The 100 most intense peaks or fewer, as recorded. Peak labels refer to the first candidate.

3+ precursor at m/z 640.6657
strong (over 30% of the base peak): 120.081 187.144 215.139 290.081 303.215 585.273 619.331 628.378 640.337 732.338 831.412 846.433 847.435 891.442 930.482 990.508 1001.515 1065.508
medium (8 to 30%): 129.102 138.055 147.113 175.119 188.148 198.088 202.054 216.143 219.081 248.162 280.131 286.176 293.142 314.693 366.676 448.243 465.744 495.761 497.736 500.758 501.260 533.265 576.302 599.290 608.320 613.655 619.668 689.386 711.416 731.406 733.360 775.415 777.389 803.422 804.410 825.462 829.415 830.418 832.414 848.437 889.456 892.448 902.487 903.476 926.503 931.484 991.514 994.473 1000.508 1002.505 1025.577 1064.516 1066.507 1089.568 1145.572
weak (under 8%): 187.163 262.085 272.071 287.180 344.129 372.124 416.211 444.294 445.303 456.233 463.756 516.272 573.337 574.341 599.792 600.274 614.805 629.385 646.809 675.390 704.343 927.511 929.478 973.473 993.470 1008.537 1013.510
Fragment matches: y1+ at 175.119, y2+ at 303.215, y5+ at 628.378, y5++ at 314.693, y6+ at 775.415, y7+ at 889.456, y8+ at 990.508, y8++ at 495.761, y9+ at 1089.568, b4+ at 456.233, b5+ at 585.273, b5++ at 293.142, b6+ at 732.338, b6++ at 366.676, b7+ at 831.412, b7++ at 416.211, b8+ at 930.482, b8++ at 465.744, b9++ at 516.272, b10+ at 1145.572, b11++ at 646.809, y6-CH4SO+ at 711.416, y7-CH4SO+ at 825.462, y8-CH4SO+ at 926.503, y8-NH3+ at 973.473, y8-CH4SO++ at 463.756, y9-CH4SO+ at 1025.577, b9-H2O+ at 1013.510, a7+ at 803.422, a8+ at 902.487, precursor-CH4SO+++ at 619.331, F immonium at 120.081, precursor-CH4SO+++ iso1 at 619.668, y5+ iso1 at 629.385, b7+ iso1 at 832.414, y8-CH4SO+ iso1 at 927.511, b8+ iso1 at 931.484, y8+ iso1 at 991.514
Suggested sequence: RANNEFVVTNM(+15.99)PLDKR - very strong
Modifications: oxidation on M11 | Calculated monoisotopic mass: 1918.9683 Da | Bonds covered: 10 of 15 | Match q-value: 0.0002 | Taxon: Saccharomyces cerevisiae | Stretches of unproven order: R1-N4, P12-D14

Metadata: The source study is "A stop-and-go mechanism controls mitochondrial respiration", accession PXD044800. The sample was prepared from Saccharomyces cerevisiae. Sample details: material: mitochondria. Peptides were produced with trypsin as the protease. Note that the instrument was Orbitrap Exploris 480.